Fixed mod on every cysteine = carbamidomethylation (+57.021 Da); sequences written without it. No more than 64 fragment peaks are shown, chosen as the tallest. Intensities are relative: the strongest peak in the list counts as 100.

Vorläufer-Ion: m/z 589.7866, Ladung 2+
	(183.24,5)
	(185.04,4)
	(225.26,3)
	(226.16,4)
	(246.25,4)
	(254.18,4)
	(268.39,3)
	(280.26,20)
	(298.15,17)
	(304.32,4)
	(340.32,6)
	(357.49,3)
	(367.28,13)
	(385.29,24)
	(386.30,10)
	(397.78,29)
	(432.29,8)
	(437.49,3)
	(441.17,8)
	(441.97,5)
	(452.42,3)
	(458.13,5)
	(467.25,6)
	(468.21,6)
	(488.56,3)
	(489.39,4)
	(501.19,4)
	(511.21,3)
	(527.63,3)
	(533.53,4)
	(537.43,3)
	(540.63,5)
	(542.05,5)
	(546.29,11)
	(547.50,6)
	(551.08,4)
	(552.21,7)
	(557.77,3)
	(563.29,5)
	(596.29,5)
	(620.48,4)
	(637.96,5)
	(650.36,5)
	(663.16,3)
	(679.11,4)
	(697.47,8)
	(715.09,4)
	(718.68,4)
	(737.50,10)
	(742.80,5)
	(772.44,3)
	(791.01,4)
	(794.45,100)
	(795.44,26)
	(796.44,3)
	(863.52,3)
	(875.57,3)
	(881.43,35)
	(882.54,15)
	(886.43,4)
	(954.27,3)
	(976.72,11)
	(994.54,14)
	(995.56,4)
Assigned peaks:
304.32 → y2 +ER
467.25 → y3 +Y
596.29 → y4 +E
697.47 → y5 +T
794.45 → y6 +P
397.78 → y6^2
881.43 → y7 +S
441.17 → y7^2
994.54 → y8 +L
546.29 → y9^2 +P
298.15 → b3 +SPL
385.29 → b4 +S
875.57 → b8
863.52 → y7-18
280.26 → b3-18
367.28 → b4-18
795.44 → y6 iso1
882.54 → y7 iso1
995.56 → y8 iso1
Rank 1: SPLSPTEYER
Confidence: high
Molecular formula: C51H79N13O19 | Calculated monoisotopic mass: 1177.5615 Da | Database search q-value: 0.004 | Termini: one end was not made by the enzyme

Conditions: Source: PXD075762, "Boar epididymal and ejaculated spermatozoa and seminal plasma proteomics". This one is from Sus scrofa domesticus. Peptides were produced with trypsin as the protease. The fragmentation method was CID, and the measurements were made on LTQ Orbitrap Velos. Fragment m/z values are accurate only to about 0.5.